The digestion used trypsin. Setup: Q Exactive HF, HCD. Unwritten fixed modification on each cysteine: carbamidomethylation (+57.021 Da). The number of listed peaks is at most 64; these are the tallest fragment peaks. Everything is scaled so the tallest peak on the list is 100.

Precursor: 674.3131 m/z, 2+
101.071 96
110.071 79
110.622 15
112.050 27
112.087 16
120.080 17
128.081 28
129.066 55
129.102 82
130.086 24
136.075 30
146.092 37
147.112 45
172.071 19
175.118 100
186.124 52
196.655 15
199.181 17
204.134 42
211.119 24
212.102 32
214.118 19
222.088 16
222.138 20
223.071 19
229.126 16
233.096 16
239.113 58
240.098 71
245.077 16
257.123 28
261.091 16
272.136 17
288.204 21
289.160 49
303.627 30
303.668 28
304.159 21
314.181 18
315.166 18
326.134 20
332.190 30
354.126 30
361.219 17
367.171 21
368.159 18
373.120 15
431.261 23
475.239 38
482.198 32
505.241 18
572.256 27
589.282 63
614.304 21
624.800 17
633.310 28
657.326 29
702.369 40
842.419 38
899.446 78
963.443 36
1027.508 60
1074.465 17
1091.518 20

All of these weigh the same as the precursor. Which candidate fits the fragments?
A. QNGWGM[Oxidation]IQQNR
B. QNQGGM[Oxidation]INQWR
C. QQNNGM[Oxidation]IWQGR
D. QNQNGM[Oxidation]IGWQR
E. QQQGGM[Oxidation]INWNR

It's E: QQQGGM[Oxidation]INWNR. Ion types: b and y; matched: 2 for A, 1 for B, 3 for C, 1 for D and 7 for E.

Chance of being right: 99%
Ions assigned:
175.12	y(1)
289.16	y(2)
475.24	y(3)
589.28	y(4)
702.37	y(5)
963.44	y(8)
257.12	b(2)
272.14	y(2)-NH3
572.26	y(4)-NH3
842.42	y(7)-CH4SO
899.45	y(8)-CH4SO
1027.51	y(9)-CH4SO
1074.47	y(9)-NH3
239.11	b(2)-H2O
240.10	b(2)-NH3
367.17	b(3)-H2O
368.16	b(3)-NH3
482.20	b(5)-NH3
101.07	a(1)
229.13	a(2)
112.09	immonium R-NH3